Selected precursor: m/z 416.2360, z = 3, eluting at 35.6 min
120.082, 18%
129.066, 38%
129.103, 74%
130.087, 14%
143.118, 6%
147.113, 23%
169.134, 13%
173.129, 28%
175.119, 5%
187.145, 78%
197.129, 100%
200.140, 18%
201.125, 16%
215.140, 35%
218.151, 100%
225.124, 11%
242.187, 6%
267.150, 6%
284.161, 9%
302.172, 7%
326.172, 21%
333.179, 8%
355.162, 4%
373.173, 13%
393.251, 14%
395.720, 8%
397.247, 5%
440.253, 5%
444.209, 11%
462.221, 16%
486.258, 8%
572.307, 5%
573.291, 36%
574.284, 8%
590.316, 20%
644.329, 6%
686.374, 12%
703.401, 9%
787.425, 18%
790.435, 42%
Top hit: EITLSLKQ(deam)DAK [high, 99%]
Formula: C54H95N13O20
Error: +3.6 ppm
Explained intensity: 60%
From protein: Acetylcholine receptor subunit delta (CHRND, Q07001)
Organism: Homo sapiens
Neutral mass: 1245.686 Da
Fragment assignments:
120.082, 18% <none>
129.066, 38% <none>
129.103, 74% <y1-H2O>
130.087, 14% <y1-NH3>
143.118, 6% <none>
147.113, 23% <y1>
169.134, 13% <none>
173.129, 28% <none>
175.119, 5% <none>
187.145, 78% <none>
197.129, 100% <none>
200.140, 18% <y2-H2O>
201.125, 16% <y2-NH3>
215.140, 35% <a2>
218.151, 100% <y2>
225.124, 11% <b2-H2O>
242.187, 6% <internal LK>
267.150, 6% <none>
284.161, 9% <internal TLS-H2O>
302.172, 7% <internal TLS>
326.172, 21% <b3-H2O>
333.179, 8% <y3>
355.162, 4% <none>
373.173, 13% <internal KQ(deam)D>
393.251, 14% <none>
395.720, 8% <y7++>
397.247, 5% <none>
440.253, 5% <none>
444.209, 11% <y4-H2O>
462.221, 16% <y4>
486.258, 8% <internal LKQ(deam)D>
572.307, 5% <y5-H2O>
573.291, 36% <y5-NH3>
574.284, 8% <none>
590.316, 20% <y5>
644.329, 6% <none>
686.374, 12% <y6-NH3>
703.401, 9% <y6>
787.425, 18% <none>
790.435, 42% <y7>

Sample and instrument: This sample is of Homo sapiens origin. Protein digestion was performed with trypsin. The fragments were produced by HCD.